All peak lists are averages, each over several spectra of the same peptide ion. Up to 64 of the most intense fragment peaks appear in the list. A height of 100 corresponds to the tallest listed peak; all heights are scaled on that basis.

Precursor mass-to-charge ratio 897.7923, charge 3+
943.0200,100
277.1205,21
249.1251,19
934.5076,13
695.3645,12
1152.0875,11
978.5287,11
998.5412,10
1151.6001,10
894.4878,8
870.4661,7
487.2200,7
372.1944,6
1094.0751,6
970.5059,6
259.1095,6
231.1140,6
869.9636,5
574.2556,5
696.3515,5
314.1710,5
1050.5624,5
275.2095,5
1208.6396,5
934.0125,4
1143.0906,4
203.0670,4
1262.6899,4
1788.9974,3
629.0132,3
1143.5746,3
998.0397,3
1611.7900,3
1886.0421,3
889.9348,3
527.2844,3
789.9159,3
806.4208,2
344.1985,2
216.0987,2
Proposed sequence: EFIDSSQPPLSEVNQEKFNNIKK (90%)
Modified residues: none; Calculated monoisotopic mass: 2690.3552 Da; Bond coverage: 8 of 22; Protein: Uncharacterized sulfatase YdeN (ydeN, P77318); Location: 532-554; Organism: Escherichia coli; Residues the ladder does not order: E1-F2, S6-Q7, P9-V13, N14-I21
Peaks accounted for: y16^2+ = 943.02; b2 = 277.12; a2 = 249.13; y16-NH3^2+ = 934.51; y20^2+ isotope = 1152.09; y17-NH3^2+ = 998.54; y20^2+ = 1151.60; y15^2+ = 894.49; b4-H2O = 487.22; b3-H2O = 372.19; y19^2+ = 1094.08; b2-H2O = 259.11; b5-H2O = 574.26; y18^2+ = 1050.56; y2 = 275.21; y16-H2O^2+ = 934.01; y20-NH3^2+ = 1143.09; internal-DS = 203.07; y10 = 1262.69; y20-NH3^2+ isotope = 1143.57; y17-H2O^2+ = 998.04; internal-SQ = 216.10

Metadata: In terms of species, the sample is from Escherichia coli. Dissociation method: HCD.